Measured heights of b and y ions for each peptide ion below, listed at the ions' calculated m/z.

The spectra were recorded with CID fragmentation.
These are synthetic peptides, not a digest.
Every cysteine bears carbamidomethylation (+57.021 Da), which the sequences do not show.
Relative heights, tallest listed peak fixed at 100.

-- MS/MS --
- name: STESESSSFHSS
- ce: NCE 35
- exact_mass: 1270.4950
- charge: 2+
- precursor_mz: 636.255
|peak_mz|Height|assignment|
|-----|-----|-----|
|189.087|6|b2|
|193.082|2|y2|
|318.130|9|b3|
|330.141|20|y3|
|369.656|2|y7²⁺|
|405.162|10|b4|
|477.209|27|y4|
|477.694|5|y9²⁺|
|534.204|28|b5|
|540.217|6|b10²⁺|
|542.215|37|y10²⁺|
|564.241|68|y5|
|583.733|34|b11²⁺|
|592.739|14|y11²⁺|
|621.236|22|b6|
|651.273|49|y6|
|708.268|11|b7|
|738.305|100|y7|
|795.300|4|b8|
|867.348|29|y8|
|942.369|10|b9|
|954.380|64|y9|
|1079.428|17|b10|
|1083.422|29|y10|

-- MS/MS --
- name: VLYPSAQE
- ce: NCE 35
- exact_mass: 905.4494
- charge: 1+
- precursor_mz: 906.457
|peak_mz|Height|assignment|
|-----|-----|-----|
|347.156|1|y3|
|531.241|100|y5|
|560.308|1|b5|
|631.345|20|b6|
|694.304|50|y6|
|759.404|23|b7|

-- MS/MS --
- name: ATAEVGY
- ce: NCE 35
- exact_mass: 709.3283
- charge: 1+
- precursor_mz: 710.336
|peak_mz|Height|assignment|
|-----|-----|-----|
|239.103|2|y2|
|244.129|1|b3|
|338.171|9|y3|
|373.172|25|b4|
|467.214|6|y4|
|472.240|100|b5|
|529.262|53|b6|
|538.251|9|y5|

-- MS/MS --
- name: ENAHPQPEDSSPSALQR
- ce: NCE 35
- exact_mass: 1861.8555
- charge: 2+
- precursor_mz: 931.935
|peak_mz|Height|assignment|
|-----|-----|-----|
|416.262|2|y3|
|452.189|24|b4|
|487.299|1|y4|
|549.242|2|b5|
|574.331|1|y5|
|593.789|3|y11²⁺|
|671.383|11|y6|
|677.300|15|b6|
|706.344|15|y13²⁺|
|758.416|5|y7|
|774.874|7|y14²⁺|
|810.392|7|y15²⁺|
|845.448|48|y8|
|867.414|11|y16²⁺|
|903.396|4|b8|
|960.474|8|y9|
|1018.422|22|b9|
|1089.517|2|y10|
|1105.454|1|b10|
|1186.570|61|y11|
|1192.487|3|b11|
|1314.628|4|y12|
|1376.571|2|b13|
|1411.681|100|y13|
|1688.751|2|b16|

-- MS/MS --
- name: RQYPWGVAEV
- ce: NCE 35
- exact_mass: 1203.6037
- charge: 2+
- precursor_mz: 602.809
|peak_mz|Height|assignment|
|-----|-----|-----|
|247.129|5|y2|
|285.167|3|b2|
|318.166|20|y3|
|417.234|2|y4|
|444.230|15|b7²⁺|
|448.230|26|b3|
|474.256|6|y5|
|479.748|26|b8²⁺|
|544.270|100|b9²⁺|
|545.283|31|b4|
|731.362|10|b5|
|757.388|18|y7|
|788.384|5|b6|
|887.452|62|b7|
|920.451|3|y8|
|958.489|22|b8|
|1087.532|6|b9|

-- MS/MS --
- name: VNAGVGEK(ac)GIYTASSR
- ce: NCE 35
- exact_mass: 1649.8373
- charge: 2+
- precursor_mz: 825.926
|peak_mz|Height|assignment|
|-----|-----|-----|
|262.151|3|y2|
|285.156|1|b3|
|342.177|7|b4|
|349.183|11|y3|
|420.220|13|y4|
|441.246|12|b5|
|498.267|2|b6|
|521.268|35|y5|
|605.807|4|y11²⁺|
|627.310|6|b7|
|655.341|4|y12²⁺|
|683.852|14|y13²⁺|
|684.331|66|y6|
|719.370|49|y14²⁺|
|776.392|5|y15²⁺|
|797.415|34|y7|
|854.437|60|y8|
|967.521|18|b10|
|1024.542|30|y9|
|1130.584|15|b11|
|1153.585|13|y10|
|1210.606|100|y11|
|1231.632|5|b12|
|1302.669|12|b13|
|1309.675|8|y12|
|1366.696|10|y13|
|1389.701|6|b14|
|1437.733|5|y14|
|1476.733|1|b15|

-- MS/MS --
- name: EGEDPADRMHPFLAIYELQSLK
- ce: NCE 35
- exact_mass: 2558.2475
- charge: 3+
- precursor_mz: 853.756
|peak_mz|Height|assignment|
|-----|-----|-----|
|260.197|4|y2|
|316.114|2|b3|
|347.229|11|y3|
|359.211|7|y6²⁺|
|431.141|11|b4|
|435.683|4|b8²⁺|
|440.742|4|y7²⁺|
|475.287|11|y4|
|497.284|5|y8²⁺|
|501.203|2|b9²⁺|
|528.194|4|b5|
|569.733|31|b10²⁺|
|588.372|29|y5|
|589.345|15|y10²⁺|
|599.231|9|b6|
|618.259|9|b11²⁺|
|662.879|5|y11²⁺|
|691.793|29|b12²⁺|
|711.406|38|y12²⁺|
|714.258|20|b7|
|717.414|29|y6|
|748.335|84|b13²⁺|
|779.935|20|y13²⁺|
|783.854|51|b14²⁺|
|840.396|44|b15²⁺|
|845.455|16|y14²⁺|
|870.359|5|b8|
|880.477|82|y7|
|921.928|11|b16²⁺|
|923.506|95|y15²⁺|
|981.019|9|y16²⁺|
|986.449|44|b17²⁺|
|993.562|65|y8|
|1001.399|15|b9|
|1016.538|5|y17²⁺|
|1042.991|9|b18²⁺|
|1064.599|100|y9|
|1107.020|9|b19²⁺|
|1122.578|27|y19²⁺|
|1138.458|82|b10|
|1150.536|11|b20²⁺|
|1177.683|44|y10|
|1187.099|2|y20²⁺|
|1207.078|7|b21²⁺|
|1215.610|4|y21²⁺|
|1235.511|5|b11|
|1324.751|11|y11|
|1421.804|29|y12|
|1495.663|4|b13|

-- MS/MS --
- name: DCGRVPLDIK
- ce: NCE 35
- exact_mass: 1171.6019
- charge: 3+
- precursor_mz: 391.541
|peak_mz|Height|assignment|
|-----|-----|-----|
|147.113|3|y1|
|245.097|4|b4²⁺|
|260.197|54|y2|
|276.065|18|b2|
|293.184|13|y5²⁺|
|294.632|10|b5²⁺|
|342.718|2|y6²⁺|
|343.158|6|b6²⁺|
|375.224|5|y3|
|399.700|4|b7²⁺|
|420.769|1|y7²⁺|
|449.279|100|y8²⁺|
|457.213|50|b8²⁺|
|488.308|5|y4|
|489.187|7|b4|
|513.755|2|b9²⁺|
|529.295|5|y9²⁺|
|585.361|17|y5|
|588.256|14|b5|
|684.429|2|y6|

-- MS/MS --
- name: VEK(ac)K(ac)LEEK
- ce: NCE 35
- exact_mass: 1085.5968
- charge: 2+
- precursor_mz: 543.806
|peak_mz|Height|assignment|
|-----|-----|-----|
|229.118|22|b2|
|276.155|17|y2|
|341.710|2|b5²⁺|
|399.224|27|b3|
|405.198|20|y3|
|406.232|3|b6²⁺|
|429.750|60|y6²⁺|
|470.753|1|b7²⁺|
|494.271|27|y7²⁺|
|518.282|28|y4|
|569.329|13|b4|
|682.413|20|b5|
|688.388|63|y5|
|811.456|23|b6|
|858.493|100|y6|
|940.499|15|b7|
|987.536|7|y7|

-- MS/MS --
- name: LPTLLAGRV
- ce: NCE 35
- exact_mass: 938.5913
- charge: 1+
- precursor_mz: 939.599
|peak_mz|Height|assignment|
|-----|-----|-----|
|312.192|9|b3|
|402.246|2|y4|
|425.276|18|b4|
|515.330|4|y5|
|538.360|12|b5|
|609.397|17|b6|
|628.414|8|y6|
|666.419|6|b7|
|729.462|9|y7|
|822.520|100|b8|
|826.515|5|y8|

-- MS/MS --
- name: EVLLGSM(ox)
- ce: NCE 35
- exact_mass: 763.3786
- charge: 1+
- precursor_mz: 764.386
|peak_mz|Height|assignment|
|-----|-----|-----|
|229.118|4|b2|
|253.085|22|y2|
|310.107|33|y3|
|342.202|15|b3|
|423.191|81|y4|
|455.286|28|b4|
|512.308|55|b5|
|536.275|100|y5|
|599.340|58|b6|
|635.343|5|y6|

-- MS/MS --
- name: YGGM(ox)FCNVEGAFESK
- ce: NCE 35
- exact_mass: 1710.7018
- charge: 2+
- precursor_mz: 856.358
|peak_mz|Height|assignment|
|-----|-----|-----|
|278.114|3|b3|
|363.187|15|y3|
|425.149|18|b4|
|510.256|65|y4|
|570.753|2|y10²⁺|
|572.217|10|b5|
|581.293|15|y5|
|638.314|100|y6|
|644.287|8|y11²⁺|
|717.805|6|y12²⁺|
|732.248|14|b6|
|746.316|26|y13²⁺|
|767.357|95|y7|
|774.827|11|y14²⁺|
|846.291|14|b7|
|866.425|22|y8|
|945.359|32|b8|
|980.468|51|y9|
|1074.402|36|b9|
|1131.423|5|b10|
|1140.499|66|y10|
|1202.460|26|b11|
|1287.567|50|y11|
|1349.529|22|b12|
|1434.603|1|y12|
|1478.572|17|b13|
|1491.624|1|y13|
|1548.646|3|y14|
|1565.604|7|b14|

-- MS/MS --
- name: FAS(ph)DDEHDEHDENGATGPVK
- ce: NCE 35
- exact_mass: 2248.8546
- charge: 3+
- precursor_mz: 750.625
|peak_mz|Height|assignment|
|-----|-----|-----|
|219.113|3|b2|
|246.181|1|y2|
|315.184|1|y7²⁺|
|343.234|3|y3|
|386.111|7|b3|
|400.255|13|y4|
|436.727|2|y9²⁺|
|499.150|3|b8²⁺|
|501.303|20|y5|
|562.770|38|y11²⁺|
|563.672|5|b9²⁺|
|572.340|9|y6|
|616.165|11|b5|
|627.291|100|y12²⁺|
|629.362|30|y7|
|632.201|13|b10²⁺|
|684.805|23|y13²⁺|
|689.715|19|b11²⁺|
|743.405|23|y8|
|753.334|4|y14²⁺|
|754.236|5|b12²⁺|
|811.257|9|b13²⁺|
|817.856|36|y15²⁺|
|839.768|7|b14²⁺|
|872.447|28|y9|
|875.369|62|y16²⁺|
|882.267|6|b7|
|925.810|3|b16²⁺|
|932.883|52|y17²⁺|
|954.321|6|b17²⁺|
|987.474|31|y10|
|997.294|21|b8|
|1002.848|6|b18²⁺|
|1016.382|38|y18²⁺|
|1051.900|1|y19²⁺|
|1052.382|7|b19²⁺|
|1124.533|3|y11|
|1126.336|4|b9|
|1253.576|3|y12|